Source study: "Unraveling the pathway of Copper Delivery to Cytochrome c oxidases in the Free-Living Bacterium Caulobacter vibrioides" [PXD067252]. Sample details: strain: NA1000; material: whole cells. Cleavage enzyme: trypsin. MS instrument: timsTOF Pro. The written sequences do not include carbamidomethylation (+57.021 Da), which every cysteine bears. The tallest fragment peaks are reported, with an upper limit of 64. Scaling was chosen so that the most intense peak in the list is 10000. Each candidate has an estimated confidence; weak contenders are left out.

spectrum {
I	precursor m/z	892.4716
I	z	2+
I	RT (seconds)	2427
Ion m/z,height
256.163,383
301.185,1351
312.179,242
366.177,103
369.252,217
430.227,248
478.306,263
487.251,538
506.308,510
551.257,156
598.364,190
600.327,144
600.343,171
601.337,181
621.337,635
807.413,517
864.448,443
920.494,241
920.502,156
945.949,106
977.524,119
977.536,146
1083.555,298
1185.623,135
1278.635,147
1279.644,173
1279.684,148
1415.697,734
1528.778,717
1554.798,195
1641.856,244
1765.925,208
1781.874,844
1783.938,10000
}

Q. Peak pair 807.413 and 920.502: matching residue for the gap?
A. The observed gap, 113.089, agrees with the residue mass of leucine or isoleucine (L/I), 113.084.

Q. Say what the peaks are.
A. 256.16 = b3 | 301.19 = y3 | 366.18 = int IHD | 369.25 = b4 | 430.23 = y4 | 487.25 = y5 | 506.31 = b5 | 600.34 = y6 | 621.34 = b6 | 807.41 = b7 | 864.45 = y8 | 920.50 = b8 | 977.52 = y9 | 1083.56 = b9 | 1278.64 = y11 | 1279.64 = y11 M+1 | 1279.68 = b11-H2O | 1415.70 = y12 | 1528.78 = y13 | 1641.86 = y14 | 1783.94 = prec

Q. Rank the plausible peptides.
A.
1. AAIIHDWLYTIGEPGK | confident

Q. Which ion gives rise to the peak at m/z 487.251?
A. At m/z 487.251: y5, corresponding to the last 5 residues (GEPGK), charge 1+.